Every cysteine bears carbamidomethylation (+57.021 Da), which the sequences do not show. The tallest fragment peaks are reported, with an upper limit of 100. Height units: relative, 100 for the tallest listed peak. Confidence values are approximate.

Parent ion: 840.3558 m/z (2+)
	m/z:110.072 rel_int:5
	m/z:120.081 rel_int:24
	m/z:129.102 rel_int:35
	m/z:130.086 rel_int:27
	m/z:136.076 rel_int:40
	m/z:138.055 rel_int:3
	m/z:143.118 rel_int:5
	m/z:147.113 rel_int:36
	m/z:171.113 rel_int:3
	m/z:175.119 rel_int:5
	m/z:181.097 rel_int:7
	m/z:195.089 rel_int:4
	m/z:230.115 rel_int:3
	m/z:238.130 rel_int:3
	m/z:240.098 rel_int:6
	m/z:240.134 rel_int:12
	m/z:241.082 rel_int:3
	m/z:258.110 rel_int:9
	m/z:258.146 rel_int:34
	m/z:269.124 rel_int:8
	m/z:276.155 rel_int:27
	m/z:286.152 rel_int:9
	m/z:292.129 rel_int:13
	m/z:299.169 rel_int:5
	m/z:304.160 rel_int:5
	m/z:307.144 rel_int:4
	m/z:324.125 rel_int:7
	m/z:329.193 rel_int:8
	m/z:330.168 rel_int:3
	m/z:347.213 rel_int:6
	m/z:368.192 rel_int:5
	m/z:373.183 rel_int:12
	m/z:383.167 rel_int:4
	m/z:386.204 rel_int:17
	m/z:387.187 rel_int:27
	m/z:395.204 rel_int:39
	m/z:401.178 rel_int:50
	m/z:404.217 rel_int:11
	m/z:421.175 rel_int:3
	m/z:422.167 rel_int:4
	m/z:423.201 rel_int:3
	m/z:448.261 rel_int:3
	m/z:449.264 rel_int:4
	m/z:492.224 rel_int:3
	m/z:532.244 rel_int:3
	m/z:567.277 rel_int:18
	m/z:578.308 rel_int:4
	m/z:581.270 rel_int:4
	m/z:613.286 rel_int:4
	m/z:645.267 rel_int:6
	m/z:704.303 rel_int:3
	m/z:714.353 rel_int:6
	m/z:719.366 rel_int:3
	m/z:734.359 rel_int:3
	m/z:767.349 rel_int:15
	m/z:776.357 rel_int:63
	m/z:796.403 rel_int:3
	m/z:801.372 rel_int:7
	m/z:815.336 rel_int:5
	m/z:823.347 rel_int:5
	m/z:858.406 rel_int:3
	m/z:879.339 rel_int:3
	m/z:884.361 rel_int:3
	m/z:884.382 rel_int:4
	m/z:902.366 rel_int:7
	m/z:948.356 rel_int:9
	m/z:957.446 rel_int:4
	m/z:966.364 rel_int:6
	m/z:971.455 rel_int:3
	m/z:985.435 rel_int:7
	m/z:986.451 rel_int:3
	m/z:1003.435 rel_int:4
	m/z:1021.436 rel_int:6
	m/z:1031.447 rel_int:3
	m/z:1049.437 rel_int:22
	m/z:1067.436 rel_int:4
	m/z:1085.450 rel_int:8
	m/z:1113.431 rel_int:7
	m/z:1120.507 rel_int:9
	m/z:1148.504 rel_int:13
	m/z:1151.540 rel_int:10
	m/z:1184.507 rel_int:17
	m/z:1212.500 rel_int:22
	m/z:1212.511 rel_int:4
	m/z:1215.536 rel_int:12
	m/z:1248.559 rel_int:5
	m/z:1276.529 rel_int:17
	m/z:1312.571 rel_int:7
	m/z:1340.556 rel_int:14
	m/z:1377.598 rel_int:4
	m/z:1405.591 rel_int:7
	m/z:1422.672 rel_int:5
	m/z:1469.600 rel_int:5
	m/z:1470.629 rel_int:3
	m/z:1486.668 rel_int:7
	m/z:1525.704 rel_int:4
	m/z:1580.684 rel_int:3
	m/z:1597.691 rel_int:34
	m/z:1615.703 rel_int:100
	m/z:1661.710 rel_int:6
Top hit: ERDPM[+15.9949]SM[+15.9949]SFYQEK - 0.99
Modifications: oxidation on M5 and oxidation on M7
Chemical formula: C70H106N18O26S2
Error: +0.2 ppm
Matched intensity: 47%
Bond coverage: 9 of 12
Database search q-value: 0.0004
Neutral mass: 1678.697 Da
Labelled peaks: 401.178 b3; 136.076 imm(Y); 147.113 y1; 129.102 y1-H2O; 258.146 y2-H2O; 387.187 y3-NH3; 276.155 y2; 130.086 y1-NH3; 120.081 imm(F); 1212.500 b10-CH4SO; 1049.437 b9-CH4SO; 567.277 y4; 386.204 y3-H2O; 1340.556 b11-CH4SO; 373.183 a3; 1215.536 y10-CH4SO; 404.217 y3; 948.356 b8-H2O; 286.152 b2; 269.124 b2-NH3; 1113.431 b9; 1486.668 y12-CH4SO; 902.366 b8-CH4SO; 801.372 y6; 645.267 b5; 714.353 y5; 966.364 b8; 815.336 b7-CH4SO; 1469.600 b12-CH4SO; 383.167 b3-H2O; 581.270 b5-CH4SO; 879.339 b7; 421.175 internal YQE

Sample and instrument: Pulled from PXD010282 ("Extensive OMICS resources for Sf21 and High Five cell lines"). Organisms in this study: Spodoptera frugiperda and Trichoplusia ni. Sample conditions: strain: Sf21; material: cells; extract: tryptic peptides, high pH reversed-phase prefractionated; method: MaxQuant Andromeda peak list, HCD FTMS. The proteins underwent trypsin digestion. Processing: isotope clusters collapsed and converted to charge 1; other peaks left as measured.